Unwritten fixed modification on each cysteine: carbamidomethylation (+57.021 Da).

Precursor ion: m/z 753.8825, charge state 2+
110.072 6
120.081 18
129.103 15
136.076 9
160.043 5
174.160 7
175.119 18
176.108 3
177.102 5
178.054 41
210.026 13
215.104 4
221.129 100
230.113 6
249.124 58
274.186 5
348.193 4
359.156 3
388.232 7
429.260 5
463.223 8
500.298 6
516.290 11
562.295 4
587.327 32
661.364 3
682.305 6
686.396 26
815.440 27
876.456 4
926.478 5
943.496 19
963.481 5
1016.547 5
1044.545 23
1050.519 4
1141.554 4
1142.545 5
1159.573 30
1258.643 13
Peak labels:
y1	175.119
y2	274.186
y3	388.232
y4	516.290
y5	587.327
y6	686.396
y7	815.440
y8	943.496
y9	1044.545
y10	1159.573
y11	1258.643
b2	249.124
b3	348.193
b4	463.223
y8-NH3	926.478
y10-H2O	1141.554
y10-NH3	1142.545
a2	221.129
int VD	215.104
int TQ	230.113
int TQE	359.156
F immonium	120.081
Match: TFVDTQEVAQNVR
Assignment confidence: 99%
Elemental formula: C64H103N19O23 | Calculated mass: 1505.7474 Da | Backbone bonds with an ion: 11 of 12 | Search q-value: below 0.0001 | Organism: Toxoplasma gondii | Order not fixed by the main ion series: T1-F2

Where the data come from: Sample from Toxoplasma gondii RH. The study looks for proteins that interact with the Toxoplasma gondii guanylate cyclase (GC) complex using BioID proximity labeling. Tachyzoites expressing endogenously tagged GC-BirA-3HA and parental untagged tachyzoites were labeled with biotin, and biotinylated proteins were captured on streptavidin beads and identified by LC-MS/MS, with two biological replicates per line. Sample conditions: strain: RH; material: tachyzoites (purified from human foreskin fibroblasts); treatment: biotin 160 µM; time: 18 h; medium: D10 medium on human foreskin fibroblasts; extract: streptavidin pull-down of biotinylated proteins, on-bead trypsin digest. The peptides come from proteins digested with trypsin. MS/MS acquired on Q Exactive.